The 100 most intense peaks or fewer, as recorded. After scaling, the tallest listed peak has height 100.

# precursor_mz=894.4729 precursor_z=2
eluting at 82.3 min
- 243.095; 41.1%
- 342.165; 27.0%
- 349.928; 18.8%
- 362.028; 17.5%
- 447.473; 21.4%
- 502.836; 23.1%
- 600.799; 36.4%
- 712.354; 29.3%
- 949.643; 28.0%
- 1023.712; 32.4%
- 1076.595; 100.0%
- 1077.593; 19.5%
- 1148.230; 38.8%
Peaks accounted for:
y9	1076.595
b2 +(+42.01)-AE	243.095
b3 +V	342.165
b6 +EQL	712.354
y9+i	1077.593
Call: (+42.01)-AEVEQLSEELTTLKR
Estimated confidence: tentative

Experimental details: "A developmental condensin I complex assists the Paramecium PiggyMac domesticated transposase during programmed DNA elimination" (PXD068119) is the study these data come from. Species: Paramecium tetraurelia. Enzyme: trypsin. The experiment used timsTOF Pro 2 as its mass spectrometer.